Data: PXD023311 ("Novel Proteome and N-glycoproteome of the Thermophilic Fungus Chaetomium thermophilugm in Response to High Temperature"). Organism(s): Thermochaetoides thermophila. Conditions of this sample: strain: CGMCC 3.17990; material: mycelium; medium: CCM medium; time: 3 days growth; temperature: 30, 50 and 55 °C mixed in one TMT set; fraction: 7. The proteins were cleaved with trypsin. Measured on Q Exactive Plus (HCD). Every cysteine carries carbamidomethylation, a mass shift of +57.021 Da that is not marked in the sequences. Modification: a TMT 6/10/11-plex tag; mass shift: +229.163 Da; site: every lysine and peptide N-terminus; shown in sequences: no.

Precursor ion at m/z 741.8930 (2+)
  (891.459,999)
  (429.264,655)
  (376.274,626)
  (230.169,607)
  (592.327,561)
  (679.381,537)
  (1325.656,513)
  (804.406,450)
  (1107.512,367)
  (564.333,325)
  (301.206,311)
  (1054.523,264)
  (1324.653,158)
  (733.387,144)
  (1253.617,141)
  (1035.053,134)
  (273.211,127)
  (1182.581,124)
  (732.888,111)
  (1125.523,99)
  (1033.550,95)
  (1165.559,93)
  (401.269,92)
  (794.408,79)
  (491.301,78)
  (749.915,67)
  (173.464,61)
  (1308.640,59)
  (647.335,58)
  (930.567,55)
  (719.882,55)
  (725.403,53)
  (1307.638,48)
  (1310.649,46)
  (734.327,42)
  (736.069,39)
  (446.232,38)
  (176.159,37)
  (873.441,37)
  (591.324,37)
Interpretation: AQYPDSTDK - 99%
Precursor error: -3.6 ppm
Bonds covered: 7 of 8
Protein: Neutral ceramidase (CTHT_0041230, G0SA72)
Residues: 233-241
Order not shown by the fragments: S6-T7
Interpreted peaks:
891.459: y6
429.264: b2
376.274: y1
230.169: intact tag
592.327: b3
679.381: y4
804.406: b5
1107.512: b8
564.333: a3
301.206: b1
1054.523: y7
733.387: precursor-NH3++
273.211: a1
1182.581: y8
732.888: precursor-H2O++
1165.559: y8-NH3
401.269: a2
794.408: y5
491.301: y2
446.232: y6++